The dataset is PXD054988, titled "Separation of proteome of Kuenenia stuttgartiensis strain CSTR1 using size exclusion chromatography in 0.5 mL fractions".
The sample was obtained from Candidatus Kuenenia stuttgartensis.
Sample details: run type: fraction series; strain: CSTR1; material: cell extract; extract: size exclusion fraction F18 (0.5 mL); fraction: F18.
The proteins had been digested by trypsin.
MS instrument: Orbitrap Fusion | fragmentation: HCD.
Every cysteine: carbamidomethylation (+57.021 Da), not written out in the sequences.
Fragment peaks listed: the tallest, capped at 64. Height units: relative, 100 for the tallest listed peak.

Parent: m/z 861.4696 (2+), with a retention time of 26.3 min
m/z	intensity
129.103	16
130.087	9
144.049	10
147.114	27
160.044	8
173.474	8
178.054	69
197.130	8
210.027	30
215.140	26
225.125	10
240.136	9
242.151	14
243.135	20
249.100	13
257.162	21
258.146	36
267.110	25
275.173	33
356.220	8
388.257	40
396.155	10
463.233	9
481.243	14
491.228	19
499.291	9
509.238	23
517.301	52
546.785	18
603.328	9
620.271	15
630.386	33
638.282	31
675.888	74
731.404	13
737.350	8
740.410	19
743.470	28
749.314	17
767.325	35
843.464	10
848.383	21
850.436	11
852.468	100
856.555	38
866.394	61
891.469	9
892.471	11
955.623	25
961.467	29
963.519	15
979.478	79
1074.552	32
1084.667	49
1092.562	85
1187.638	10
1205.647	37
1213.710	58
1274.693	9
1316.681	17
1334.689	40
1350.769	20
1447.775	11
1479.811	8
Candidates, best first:
1. EIEHEEVLLIELQK	0.99
PTMs: none; Order taken from the database: E1-I2
Interpreted peaks: 129.103 [y1-H2O], 130.087 [y1-NH3], 147.114 [y1], 215.140 [a2], 225.125 [b2-H2O], 242.151 [int LQ], 243.135 [b2], 249.100 [int EH-H2O], 257.162 [y2-H2O], 258.146 [y2-NH3], 267.110 [int EH], 275.173 [y2], 356.220 [int LIE], 388.257 [y3], 396.155 [int EHE], 481.243 [a4], 491.228 [b4-H2O], 499.291 [y4-H2O], 509.238 [b4], 517.301 [y4], 546.785 [b9++], 603.328 [b10++], 620.271 [b5-H2O], 630.386 [y5], 638.282 [b5], 675.888 [y11++], 731.404 [y12-H2O++], 740.410 [y12++], 743.470 [y6], 749.314 [b6-H2O], 767.325 [b6], 848.383 [b7-H2O], 852.468 [prec-H2O++], 856.555 [y7], 866.394 [b7], 955.623 [y8], 961.467 [b8-H2O], 979.478 [b8], 1074.552 [b9-H2O], 1084.667 [y9], 1092.562 [b9], 1187.638 [b10-H2O], 1205.647 [b10], 1213.710 [y10], 1316.681 [b11-H2O], 1334.689 [b11], 1350.769 [y11], 1447.775 [b12], 1479.811 [y12]